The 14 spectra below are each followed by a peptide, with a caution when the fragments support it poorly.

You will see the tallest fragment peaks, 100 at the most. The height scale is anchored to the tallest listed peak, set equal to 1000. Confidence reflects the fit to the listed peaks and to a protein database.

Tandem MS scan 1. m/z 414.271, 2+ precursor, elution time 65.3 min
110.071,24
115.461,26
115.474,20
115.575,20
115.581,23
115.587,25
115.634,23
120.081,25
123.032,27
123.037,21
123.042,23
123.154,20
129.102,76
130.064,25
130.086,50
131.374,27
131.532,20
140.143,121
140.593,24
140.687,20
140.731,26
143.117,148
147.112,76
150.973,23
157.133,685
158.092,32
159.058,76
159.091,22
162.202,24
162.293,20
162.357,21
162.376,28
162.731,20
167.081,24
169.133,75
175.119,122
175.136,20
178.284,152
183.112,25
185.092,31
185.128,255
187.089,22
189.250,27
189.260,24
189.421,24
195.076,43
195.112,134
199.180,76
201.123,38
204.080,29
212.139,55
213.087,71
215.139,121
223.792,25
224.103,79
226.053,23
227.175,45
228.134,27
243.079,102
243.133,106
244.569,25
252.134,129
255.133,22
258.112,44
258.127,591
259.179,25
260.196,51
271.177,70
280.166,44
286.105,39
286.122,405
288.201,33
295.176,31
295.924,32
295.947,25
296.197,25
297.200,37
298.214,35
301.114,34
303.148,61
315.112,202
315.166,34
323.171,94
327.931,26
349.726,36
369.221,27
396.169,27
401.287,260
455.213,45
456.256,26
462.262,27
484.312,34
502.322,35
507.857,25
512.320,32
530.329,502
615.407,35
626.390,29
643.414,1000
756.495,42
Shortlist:
  ALLELLR (prob. 99%)
Modifications: none
Molecular formula: C38H70N10O10
Backbone bonds with an ion: 6 of 6
Fragment ions:
157.13  a2
158.09  y1-NH3
175.12  y1
185.13  b2
271.18  y2-NH3
288.20  y2
298.21  b3
401.29  y3
512.32  y4-H2O
530.33  y4
626.39  y5-NH3
643.41  y5
756.50  y6

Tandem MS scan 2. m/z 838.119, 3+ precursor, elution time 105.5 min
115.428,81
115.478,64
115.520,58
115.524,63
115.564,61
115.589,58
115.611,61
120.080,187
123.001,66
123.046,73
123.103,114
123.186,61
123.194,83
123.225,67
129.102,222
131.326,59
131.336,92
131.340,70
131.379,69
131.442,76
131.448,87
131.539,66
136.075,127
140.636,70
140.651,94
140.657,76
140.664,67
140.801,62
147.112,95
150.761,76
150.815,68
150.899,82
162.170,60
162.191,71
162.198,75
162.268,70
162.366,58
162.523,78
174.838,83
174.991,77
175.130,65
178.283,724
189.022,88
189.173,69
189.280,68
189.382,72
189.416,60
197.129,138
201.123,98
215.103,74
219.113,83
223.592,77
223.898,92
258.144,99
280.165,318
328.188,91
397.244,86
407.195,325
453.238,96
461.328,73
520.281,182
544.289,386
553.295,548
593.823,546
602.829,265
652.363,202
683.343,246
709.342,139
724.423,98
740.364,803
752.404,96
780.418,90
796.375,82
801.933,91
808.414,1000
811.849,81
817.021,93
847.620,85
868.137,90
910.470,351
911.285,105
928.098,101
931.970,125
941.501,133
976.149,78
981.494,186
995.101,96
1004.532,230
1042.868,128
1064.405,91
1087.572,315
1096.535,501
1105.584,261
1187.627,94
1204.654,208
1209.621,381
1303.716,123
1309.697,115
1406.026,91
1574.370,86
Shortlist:
  ALC(cam)HLNVPVTVVLDAAVGYIMEK (prob. 99%)
Modifications: carbamidomethylation on C3
Molecular formula: C113H186N28O32S2
Backbone bonds with an ion: 14 of 22
Fragment ions:
129.10  y1-H2O
136.08  imm(Y)
147.11  y1
197.13  int VP
201.12  int VT
258.14  y2-H2O
328.19  int VLD
397.24  int VPVT
407.20  y3
453.24  b8 2+
520.28  y4
544.29  b10-H2O 2+
553.30  b10 2+
593.82  b11-H2O 2+
602.83  b11 2+
652.36  b12 2+
683.34  y5
709.34  b6
740.36  y6
780.42  a7
801.93  b15 2+
808.41  b7
910.47  y8
1004.53  b9
1087.57  b10-H2O
1096.54  y10
1105.58  b10
1187.63  b11-NH3
1204.65  b11
1209.62  y11
1303.72  b12

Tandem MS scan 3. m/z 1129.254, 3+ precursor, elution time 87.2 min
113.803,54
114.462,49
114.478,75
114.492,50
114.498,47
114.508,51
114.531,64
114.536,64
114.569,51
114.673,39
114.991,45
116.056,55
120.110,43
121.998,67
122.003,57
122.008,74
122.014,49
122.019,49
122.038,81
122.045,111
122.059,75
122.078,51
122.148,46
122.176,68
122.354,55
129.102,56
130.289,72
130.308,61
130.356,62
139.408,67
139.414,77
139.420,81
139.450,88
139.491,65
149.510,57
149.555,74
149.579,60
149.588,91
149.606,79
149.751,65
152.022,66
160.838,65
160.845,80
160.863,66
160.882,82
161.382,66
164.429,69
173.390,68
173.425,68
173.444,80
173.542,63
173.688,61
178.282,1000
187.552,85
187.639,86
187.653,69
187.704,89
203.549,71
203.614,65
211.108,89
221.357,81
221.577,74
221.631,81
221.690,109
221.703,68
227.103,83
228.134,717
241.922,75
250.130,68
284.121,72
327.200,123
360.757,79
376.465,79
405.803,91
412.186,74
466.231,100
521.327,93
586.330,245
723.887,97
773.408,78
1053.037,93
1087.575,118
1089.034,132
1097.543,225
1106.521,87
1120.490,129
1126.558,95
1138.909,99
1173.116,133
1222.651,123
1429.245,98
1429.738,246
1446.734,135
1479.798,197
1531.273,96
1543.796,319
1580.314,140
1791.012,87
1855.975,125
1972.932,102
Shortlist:
  VQVSDPESTVAVAFTPTIPHC(cam)SM(ox)ATLIGLSIK (prob. 60%)
Fragment ions:
129.10  y1-H2O
211.11  b2-NH3
228.13  b2
327.20  b3
723.89  y13 2+
1087.58  y20 2+
1429.25  y27 2+
1429.74  y13-NH3
1446.73  y13
1479.80  y14-CH4SO
1543.80  y14

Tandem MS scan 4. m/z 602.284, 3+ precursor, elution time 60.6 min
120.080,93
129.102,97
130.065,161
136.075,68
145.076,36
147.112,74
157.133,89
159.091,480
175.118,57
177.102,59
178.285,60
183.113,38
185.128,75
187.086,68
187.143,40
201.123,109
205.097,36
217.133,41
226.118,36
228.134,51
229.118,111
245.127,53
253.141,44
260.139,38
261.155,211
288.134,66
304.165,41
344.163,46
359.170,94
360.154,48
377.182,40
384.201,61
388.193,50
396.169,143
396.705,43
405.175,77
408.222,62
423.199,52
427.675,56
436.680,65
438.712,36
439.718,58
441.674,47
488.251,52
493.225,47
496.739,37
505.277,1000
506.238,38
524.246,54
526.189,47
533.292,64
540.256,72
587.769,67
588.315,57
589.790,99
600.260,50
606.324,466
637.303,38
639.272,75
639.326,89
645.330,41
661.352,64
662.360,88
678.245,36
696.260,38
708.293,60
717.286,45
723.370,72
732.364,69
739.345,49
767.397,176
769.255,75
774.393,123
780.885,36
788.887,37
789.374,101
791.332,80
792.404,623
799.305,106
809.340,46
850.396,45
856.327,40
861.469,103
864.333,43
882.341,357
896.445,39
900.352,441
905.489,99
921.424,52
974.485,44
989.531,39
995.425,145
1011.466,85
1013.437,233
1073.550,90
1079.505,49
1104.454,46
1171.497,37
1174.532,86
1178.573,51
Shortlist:
  LDGHTDC(cam)TLWTPFNK (prob. 99%)
Modifications: carbamidomethylation on C7
Molecular formula: C80H117N21O25S
Backbone bonds with an ion: 12 of 14
Fragment ions:
120.08  imm(F)
129.10  y1-H2O
147.11  y1
159.09  imm(W)
201.12  a2
217.13  int PF-CO
229.12  b2
245.13  int PF
253.14  y4 2+
260.14  int WT-CO
261.16  y2
288.13  int WT
359.17  int PFN
388.19  y6-NH3 2+
396.71  y6 2+
408.22  y3
423.20  b4
441.67  b8-H2O 2+
488.25  y4-NH3
505.28  y4
506.24  b5-H2O
524.25  b5
588.32  y5-H2O
600.26  b10 2+
606.32  y5
639.27  b6
774.39  y6-H2O
792.40  y6
799.31  b7
882.34  b8-H2O
900.35  b8
905.49  y7
995.43  b9-H2O
1013.44  b9

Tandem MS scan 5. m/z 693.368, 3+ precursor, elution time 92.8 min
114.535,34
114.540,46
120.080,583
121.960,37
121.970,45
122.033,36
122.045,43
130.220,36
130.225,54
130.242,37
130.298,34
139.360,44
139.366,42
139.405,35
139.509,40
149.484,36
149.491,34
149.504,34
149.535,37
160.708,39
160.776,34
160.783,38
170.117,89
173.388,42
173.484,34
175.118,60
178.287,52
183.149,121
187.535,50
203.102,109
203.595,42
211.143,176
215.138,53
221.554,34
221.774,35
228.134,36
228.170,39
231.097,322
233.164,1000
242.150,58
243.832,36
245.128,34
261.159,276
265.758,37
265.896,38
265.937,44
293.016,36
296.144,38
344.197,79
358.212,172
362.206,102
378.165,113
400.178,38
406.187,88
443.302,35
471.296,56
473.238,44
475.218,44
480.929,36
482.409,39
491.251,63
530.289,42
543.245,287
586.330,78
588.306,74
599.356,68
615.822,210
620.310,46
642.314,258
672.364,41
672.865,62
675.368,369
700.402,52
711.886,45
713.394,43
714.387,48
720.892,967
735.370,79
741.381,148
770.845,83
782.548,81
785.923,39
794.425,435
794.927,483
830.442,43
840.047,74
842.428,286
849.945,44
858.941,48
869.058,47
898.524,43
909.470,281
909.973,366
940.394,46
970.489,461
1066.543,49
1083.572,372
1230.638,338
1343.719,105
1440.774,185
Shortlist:
  FITEFPLFLQTVVHC(cam)AR (prob. 99%)
Modifications: carbamidomethylation on C15
Molecular formula: C98H148N24O24S
Backbone bonds with an ion: 14 of 16
Fragment ions:
120.08  imm(F)
175.12  y1
183.15  int PL-CO
203.10  int TE-CO
203.60  y3 2+
211.14  int PL
215.14  int IT
231.10  int TE
233.16  a2
242.15  int LQ
245.13  int FP
261.16  b2
344.20  b3-H2O
358.21  int FPL
362.21  b3
378.17  int TEF
406.19  y3
471.30  int PLFL
473.24  b4-H2O
475.22  int TEFP
491.25  b4
543.25  y4
599.36  int PLFLQ
615.82  y10 2+
620.31  b5-H2O
642.31  y5
672.36  y11 2+
672.87  y11 2+ M+1
700.40  int PLFLQT
711.89  y12-H2O 2+
720.89  y12 2+
735.37  b6
741.38  y6
794.43  y13 2+
794.93  y13 2+ M+1
830.44  b7-H2O
842.43  y7
849.95  y14-H2O 2+
858.94  y14 2+
909.47  y15 2+
909.97  y15 2+ M+1
970.49  y8
1066.54  y9-NH3
1083.57  y9
1230.64  y10
1343.72  y11
1440.77  y12

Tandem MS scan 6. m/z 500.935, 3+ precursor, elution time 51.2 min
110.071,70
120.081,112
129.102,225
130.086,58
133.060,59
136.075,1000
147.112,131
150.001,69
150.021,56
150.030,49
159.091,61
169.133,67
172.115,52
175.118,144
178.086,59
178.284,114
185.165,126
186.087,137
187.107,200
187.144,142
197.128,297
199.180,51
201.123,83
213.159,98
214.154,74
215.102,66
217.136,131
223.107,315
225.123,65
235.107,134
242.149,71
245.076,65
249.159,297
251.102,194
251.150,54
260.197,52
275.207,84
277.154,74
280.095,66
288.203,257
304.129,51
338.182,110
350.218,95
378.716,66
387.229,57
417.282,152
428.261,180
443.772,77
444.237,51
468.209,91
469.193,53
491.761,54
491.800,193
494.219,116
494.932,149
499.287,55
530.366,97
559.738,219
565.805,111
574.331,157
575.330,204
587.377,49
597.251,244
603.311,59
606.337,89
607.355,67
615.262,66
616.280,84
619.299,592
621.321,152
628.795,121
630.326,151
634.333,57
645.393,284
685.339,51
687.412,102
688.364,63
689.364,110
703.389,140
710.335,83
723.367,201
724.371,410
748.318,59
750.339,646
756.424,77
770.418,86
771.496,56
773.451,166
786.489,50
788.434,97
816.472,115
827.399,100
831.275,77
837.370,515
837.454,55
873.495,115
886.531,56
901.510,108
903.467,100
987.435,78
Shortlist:
  QLEDELQDLAAKK (prob. 99%)
Modifications: none
Molecular formula: C64H109N17O24
Backbone bonds with an ion: 9 of 12
Fragment ions:
129.10  y1-H2O
130.09  y1-NH3
147.11  y1
214.15  a2
225.12  b2-NH3
242.15  b2
275.21  y2
378.72  y7-NH3 2+
387.23  y7 2+
417.28  y4
443.77  y8 2+
468.21  b4-H2O
469.19  b4-NH3
494.93  precursor-H2O 3+
499.29  y9-H2O 2+
530.37  y5
565.81  y10 2+
597.25  b5-H2O
615.26  b5
621.32  y11-H2O 2+
630.33  y11 2+
645.39  y6
710.34  b6-H2O
756.42  y7-NH3
773.45  y7
886.53  y8

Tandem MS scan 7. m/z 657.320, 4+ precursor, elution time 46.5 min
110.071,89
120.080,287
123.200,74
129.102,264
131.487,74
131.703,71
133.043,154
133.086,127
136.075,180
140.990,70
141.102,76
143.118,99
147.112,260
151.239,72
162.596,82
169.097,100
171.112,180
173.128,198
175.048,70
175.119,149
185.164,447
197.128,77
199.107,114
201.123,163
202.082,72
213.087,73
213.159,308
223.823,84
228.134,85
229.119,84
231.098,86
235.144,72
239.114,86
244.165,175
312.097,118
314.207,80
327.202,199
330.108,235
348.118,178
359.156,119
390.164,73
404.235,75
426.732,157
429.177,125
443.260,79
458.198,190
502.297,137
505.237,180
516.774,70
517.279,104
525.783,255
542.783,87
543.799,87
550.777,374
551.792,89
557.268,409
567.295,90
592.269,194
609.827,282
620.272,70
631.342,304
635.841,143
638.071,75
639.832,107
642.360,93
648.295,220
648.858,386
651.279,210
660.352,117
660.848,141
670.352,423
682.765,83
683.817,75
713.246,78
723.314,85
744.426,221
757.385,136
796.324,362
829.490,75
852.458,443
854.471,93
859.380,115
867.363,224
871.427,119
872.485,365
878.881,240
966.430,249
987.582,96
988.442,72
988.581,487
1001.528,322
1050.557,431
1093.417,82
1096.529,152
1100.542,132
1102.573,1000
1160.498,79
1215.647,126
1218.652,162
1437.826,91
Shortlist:
  REGDVLSNC(cam)EFTPAPTPQEHLTK (prob. 99%)
Modifications: carbamidomethylation on C9
Molecular formula: C112H176N32O39S
Backbone bonds with an ion: 11 of 22
Fragment ions:
110.07  imm(H)
120.08  imm(F)
129.10  y1-H2O
133.04  imm(C(cam))
147.11  y1
426.73  y7 2+
458.20  b4
516.77  y9-H2O 2+
525.78  y9 2+
557.27  b5
609.83  y11 2+
642.36  a6
660.35  y12 2+
660.85  y12 2+ M+1
670.35  b6
757.39  b7
852.46  y7
871.43  b8
1050.56  y9
1160.50  b10
1218.65  y11

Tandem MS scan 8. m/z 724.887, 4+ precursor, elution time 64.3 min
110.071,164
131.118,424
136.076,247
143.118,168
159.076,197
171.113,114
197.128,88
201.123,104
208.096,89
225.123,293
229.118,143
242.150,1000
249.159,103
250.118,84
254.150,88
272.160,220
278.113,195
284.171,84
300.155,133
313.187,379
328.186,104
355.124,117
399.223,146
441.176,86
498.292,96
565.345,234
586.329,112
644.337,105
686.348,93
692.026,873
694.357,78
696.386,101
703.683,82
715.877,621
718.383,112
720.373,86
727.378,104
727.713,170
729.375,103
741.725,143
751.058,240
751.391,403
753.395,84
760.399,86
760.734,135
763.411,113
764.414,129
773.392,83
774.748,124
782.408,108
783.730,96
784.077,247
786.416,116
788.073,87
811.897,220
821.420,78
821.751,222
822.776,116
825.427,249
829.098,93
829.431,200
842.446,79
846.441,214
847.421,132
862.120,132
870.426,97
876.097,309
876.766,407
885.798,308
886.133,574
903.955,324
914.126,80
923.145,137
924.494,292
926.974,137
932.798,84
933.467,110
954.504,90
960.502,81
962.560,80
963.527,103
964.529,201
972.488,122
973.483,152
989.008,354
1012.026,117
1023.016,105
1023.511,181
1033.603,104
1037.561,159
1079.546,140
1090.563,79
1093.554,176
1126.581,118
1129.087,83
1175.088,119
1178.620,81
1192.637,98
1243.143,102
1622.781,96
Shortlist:
  LQAVEVVITHLAPGTKHETWSGHVISS (prob. 99%)
Modifications: none
Molecular formula: C130H206N36O39
Backbone bonds with an ion: 12 of 26
Fragment ions:
110.07  imm(H)
225.12  b2-NH3
242.15  b2
300.16  int AVE
313.19  b3
328.19  int VEV
399.22  int AVEV
686.35  y7
811.90  y15 2+
829.10  y23 3+
829.43  y23 3+ M+1
847.42  y16 2+
862.12  y24 3+
885.80  y25 3+
886.13  y25 3+ M+1
903.96  y17 2+
972.49  y18 2+
1023.02  y19 2+
1023.51  y19 2+ M+1
1079.55  y20 2+
1129.09  y21 2+
1178.62  y22 2+
1243.14  y23 2+
1622.78  y15

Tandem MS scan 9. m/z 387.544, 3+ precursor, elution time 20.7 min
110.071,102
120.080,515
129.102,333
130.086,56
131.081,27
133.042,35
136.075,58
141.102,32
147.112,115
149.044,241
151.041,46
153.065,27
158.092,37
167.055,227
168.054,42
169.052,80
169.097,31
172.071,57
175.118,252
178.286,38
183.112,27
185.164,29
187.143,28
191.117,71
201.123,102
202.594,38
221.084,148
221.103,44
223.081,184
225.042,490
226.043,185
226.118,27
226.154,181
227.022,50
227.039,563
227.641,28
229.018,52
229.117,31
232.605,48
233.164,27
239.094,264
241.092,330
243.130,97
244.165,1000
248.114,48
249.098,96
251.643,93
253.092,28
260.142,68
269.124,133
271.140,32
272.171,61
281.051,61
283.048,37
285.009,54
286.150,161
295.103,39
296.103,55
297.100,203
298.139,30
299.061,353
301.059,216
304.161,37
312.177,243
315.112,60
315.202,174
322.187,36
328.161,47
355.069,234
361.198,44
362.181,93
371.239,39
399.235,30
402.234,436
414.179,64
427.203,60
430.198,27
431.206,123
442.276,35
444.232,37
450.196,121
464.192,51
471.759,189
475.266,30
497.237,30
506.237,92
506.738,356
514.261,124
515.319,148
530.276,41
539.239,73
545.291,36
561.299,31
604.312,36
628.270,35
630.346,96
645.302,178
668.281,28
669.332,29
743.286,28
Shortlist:
  MKGNVDISAPK at M+1 (prob. 90%)
Modifications: none
Molecular formula: C49H86N14O16S
Backbone bonds with an ion: 8 of 10
Fragment ions:
129.10  y1-H2O
130.09  y1-NH3
147.11  y1
226.15  y2-H2O
244.17  y2
260.14  b2
271.14  int GNV
315.20  y3
399.24  int KGNV
402.23  y4
414.18  b4-NH3
431.21  b4
515.32  y5
530.28  b5
628.27  b6-NH3
630.35  y6
645.30  b6

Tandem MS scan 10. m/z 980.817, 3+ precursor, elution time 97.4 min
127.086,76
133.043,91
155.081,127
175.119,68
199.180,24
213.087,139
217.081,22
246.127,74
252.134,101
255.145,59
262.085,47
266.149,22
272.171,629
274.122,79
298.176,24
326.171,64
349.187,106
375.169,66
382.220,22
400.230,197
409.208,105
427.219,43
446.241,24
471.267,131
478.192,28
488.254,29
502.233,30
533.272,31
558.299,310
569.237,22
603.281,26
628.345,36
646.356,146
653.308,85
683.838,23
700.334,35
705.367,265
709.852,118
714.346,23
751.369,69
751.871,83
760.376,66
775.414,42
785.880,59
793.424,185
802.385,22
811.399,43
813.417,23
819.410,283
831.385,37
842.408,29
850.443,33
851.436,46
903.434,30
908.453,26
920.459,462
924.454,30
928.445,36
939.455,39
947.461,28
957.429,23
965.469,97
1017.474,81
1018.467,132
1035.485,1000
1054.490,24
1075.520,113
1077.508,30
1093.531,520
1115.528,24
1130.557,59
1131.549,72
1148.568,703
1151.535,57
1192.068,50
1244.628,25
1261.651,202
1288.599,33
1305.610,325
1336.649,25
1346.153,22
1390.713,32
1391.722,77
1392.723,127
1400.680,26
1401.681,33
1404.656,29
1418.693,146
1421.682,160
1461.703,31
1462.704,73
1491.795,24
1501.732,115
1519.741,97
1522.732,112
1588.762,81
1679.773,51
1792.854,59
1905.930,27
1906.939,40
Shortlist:
  GPPPPSLFGDQPDLTC(cam)LIDTNFSAQPR (prob. 90%)
Modifications: carbamidomethylation on C16
Molecular formula: C130H198N34O42S
Backbone bonds with an ion: 24 of 26
Fragment ions:
127.09  a2
133.04  imm(C(cam))
155.08  b2
175.12  y1
213.09  int PD
217.08  int DT
246.13  int C(cam)L-CO
252.13  b3
255.15  y2-NH3
262.09  int TC(cam)
272.17  y2
274.12  int C(cam)L
298.18  int PSL
326.17  int PDL
349.19  b4
375.17  int LTC(cam)
382.22  y3-H2O
400.23  y3
427.22  int PDLT
446.24  b5
471.27  y4
478.19  int DTNF
488.25  int LTC(cam)L
502.23  int C(cam)LID
533.27  b6
558.30  y5
628.35  b7-H2O
646.36  b7
700.33  int PDLTC(cam)L
705.37  y6
775.41  b8-H2O
793.42  b8
802.39  y7-NH3
819.41  y7
850.44  b9
903.43  y8-NH3
920.46  y8
924.45  y16 2+
947.46  b10-H2O
965.47  b10
1017.47  y9-H2O
1018.47  y9-NH3
1035.49  y9
1075.52  b11-H2O
1093.53  b11
1130.56  y10-H2O
1131.55  y10-NH3
1148.57  y10
1244.63  y11-NH3
1261.65  y11
1305.61  b13
1400.68  b14-H2O
1401.68  b14-H2O M+1
1404.66  y12-NH3
1418.69  b14
1421.68  y12
1501.73  b15-H2O
1519.74  b15
1522.73  y13
1679.77  b16
1792.85  b17
1905.93  b18
1906.94  b18 M+1

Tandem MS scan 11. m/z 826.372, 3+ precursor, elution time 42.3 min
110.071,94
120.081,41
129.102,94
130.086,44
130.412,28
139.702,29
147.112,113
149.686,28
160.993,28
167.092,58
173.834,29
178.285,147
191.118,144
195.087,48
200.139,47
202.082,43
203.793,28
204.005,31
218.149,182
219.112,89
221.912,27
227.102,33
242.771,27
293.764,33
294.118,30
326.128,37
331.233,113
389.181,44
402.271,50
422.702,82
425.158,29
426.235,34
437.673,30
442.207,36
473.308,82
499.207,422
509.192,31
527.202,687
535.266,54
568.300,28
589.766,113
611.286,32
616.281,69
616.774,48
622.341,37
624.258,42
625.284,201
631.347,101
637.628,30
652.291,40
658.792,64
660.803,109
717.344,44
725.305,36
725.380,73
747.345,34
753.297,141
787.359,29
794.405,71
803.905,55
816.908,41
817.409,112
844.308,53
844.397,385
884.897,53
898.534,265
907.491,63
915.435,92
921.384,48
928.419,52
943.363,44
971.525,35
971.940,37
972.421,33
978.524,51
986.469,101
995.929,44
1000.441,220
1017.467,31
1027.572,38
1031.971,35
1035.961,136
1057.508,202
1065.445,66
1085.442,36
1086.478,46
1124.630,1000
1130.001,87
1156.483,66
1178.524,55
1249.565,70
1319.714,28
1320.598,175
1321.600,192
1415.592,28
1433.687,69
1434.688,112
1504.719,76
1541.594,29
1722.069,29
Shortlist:
  AFSTAGSSGSDESHVAAAPPDIC(cam)SR (prob. 99%)
Modifications: carbamidomethylation on C23
Molecular formula: C101H157N31O40S
Backbone bonds with an ion: 12 of 24
Fragment ions:
110.07  imm(H)
120.08  imm(F)
191.12  a2
219.11  b2
389.18  b4-H2O
422.70  y7 2+
535.27  y4
747.35  y6
844.40  y7
884.90  y17 2+
915.44  y8
928.42  y18 2+
986.47  y9
1000.44  y20 2+
1035.96  y21 2+
1057.51  y10
1086.48  y22 2+
1130.00  y23 2+

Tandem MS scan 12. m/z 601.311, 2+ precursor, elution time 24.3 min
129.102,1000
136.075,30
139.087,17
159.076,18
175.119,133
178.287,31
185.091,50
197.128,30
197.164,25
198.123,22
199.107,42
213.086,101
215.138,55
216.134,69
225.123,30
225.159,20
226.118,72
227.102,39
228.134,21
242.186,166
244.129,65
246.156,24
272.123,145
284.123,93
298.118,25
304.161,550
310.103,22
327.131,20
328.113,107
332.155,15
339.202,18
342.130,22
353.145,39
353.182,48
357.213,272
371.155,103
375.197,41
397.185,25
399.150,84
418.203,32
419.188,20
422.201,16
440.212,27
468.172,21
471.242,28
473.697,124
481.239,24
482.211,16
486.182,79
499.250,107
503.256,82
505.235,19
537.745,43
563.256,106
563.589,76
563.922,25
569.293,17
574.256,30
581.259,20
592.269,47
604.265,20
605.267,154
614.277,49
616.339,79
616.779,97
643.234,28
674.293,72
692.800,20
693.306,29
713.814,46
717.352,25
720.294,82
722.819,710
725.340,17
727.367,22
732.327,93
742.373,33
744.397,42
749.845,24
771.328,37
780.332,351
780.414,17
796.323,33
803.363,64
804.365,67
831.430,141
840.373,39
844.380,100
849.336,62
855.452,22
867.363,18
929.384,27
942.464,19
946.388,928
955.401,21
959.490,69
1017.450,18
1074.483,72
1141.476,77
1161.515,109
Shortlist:
  ELQSQIQEAR (prob. 90%)
Modifications: none
Molecular formula: C49H84N16O19
Backbone bonds with an ion: 8 of 9
Fragment ions:
175.12  y1
215.14  a2
225.12  b2-H2O
246.16  y2
353.18  b3-H2O
375.20  y3
440.21  b4-H2O
471.24  y8-H2O 2+
503.26  y4
616.34  y5
727.37  y6-NH3
744.40  y6
831.43  y7
942.46  y8-NH3
959.49  y8

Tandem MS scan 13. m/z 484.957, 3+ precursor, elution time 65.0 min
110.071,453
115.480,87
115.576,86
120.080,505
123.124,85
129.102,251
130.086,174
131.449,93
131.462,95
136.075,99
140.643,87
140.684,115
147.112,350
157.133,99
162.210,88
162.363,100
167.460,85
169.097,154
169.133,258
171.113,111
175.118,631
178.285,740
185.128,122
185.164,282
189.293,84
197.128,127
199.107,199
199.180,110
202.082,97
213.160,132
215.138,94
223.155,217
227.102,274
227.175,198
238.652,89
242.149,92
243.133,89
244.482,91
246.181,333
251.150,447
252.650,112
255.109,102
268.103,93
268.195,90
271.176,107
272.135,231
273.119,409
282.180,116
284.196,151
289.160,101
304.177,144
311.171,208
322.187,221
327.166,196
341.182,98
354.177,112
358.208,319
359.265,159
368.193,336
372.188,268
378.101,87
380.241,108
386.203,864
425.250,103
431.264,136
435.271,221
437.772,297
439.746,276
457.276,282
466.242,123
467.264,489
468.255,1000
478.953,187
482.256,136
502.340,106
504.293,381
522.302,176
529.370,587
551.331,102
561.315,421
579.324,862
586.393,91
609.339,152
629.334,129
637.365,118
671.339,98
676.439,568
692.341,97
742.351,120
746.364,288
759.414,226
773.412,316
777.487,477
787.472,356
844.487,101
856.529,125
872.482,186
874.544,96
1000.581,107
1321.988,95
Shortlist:
  HLALSGPTFGIIVK (prob. 99%)
Modifications: none
Molecular formula: C69H113N17O17
Backbone bonds with an ion: 11 of 13
Fragment ions:
110.07  imm(H)
120.08  imm(F)
129.10  y1-H2O
130.09  y1-NH3
147.11  y1
223.16  a2
246.18  y2
251.15  b2
252.65  b5-H2O 2+
284.20  int GII
304.18  b3-H2O
322.19  b3
359.27  y3
380.24  y7-H2O 2+
431.26  int FGII
435.27  b4
437.77  y8 2+
457.28  y9-H2O 2+
478.95  precursor-H2O 3+
482.26  b10-H2O 2+
504.29  b5-H2O
522.30  b5
529.37  y5
551.33  a6
561.32  b6-H2O
579.32  b6
676.44  y6
759.41  b8-H2O
777.49  y7
856.53  y8-H2O
874.54  y8
1000.58  y10-H2O

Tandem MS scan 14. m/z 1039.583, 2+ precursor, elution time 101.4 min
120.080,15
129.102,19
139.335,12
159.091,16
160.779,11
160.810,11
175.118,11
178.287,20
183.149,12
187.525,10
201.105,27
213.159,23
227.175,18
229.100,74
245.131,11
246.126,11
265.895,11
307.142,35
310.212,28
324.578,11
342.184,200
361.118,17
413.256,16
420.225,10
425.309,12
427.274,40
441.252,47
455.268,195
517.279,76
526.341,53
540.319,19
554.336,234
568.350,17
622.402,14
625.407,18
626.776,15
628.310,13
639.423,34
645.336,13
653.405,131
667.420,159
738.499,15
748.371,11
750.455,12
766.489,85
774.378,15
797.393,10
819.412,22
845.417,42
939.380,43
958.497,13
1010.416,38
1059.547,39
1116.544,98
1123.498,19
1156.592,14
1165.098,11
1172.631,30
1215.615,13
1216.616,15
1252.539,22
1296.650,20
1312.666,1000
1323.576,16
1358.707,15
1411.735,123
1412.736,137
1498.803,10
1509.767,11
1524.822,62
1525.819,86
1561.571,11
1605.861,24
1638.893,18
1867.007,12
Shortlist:
  VLPMLLVPVPAEAMGQLGSR (prob. 99%)
Modifications: none
Molecular formula: C93H160N24O25S2
Backbone bonds with an ion: 11 of 19
Fragment ions:
175.12  y1
201.11  int PM-CO
213.16  b2
227.18  int LL
229.10  int PM
245.13  int ML
310.21  b3
342.18  int LPM
413.26  a4
441.25  b4
455.27  int LPML
526.34  a5
554.34  b5
639.42  a6
667.42  b6
748.37  y7
766.49  b7
819.41  y8
1116.54  y11
1215.62  y12
1216.62  y12 M+1
1312.67  y13
1411.74  y14
1412.74  y14 M+1
1524.82  y15
1525.82  y15 M+1

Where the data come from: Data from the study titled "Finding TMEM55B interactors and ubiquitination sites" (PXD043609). The origin of the sample is Homo sapiens. The study asks how the lysosomal protein TMEM55B coordinates cellular responses to oxidative stress. GFP-tagged TMEM55B (wild type or the PPXY-motif mutant P66A) was immunoprecipitated from U2OS cells treated with or without sodium arsenite, and the interactors and ubiquitination sites of TMEM55B were identified by mass spectrometry. Recorded for this sample: strain: U2OS; material: cells; genotype: overexpression of TMEM55B-GFP; extract: GFP immunoprecipitation, gel bands. Digestion of the proteins employed trypsin. Mass spectrometer Orbitrap Fusion Lumos, fragmentation HCD.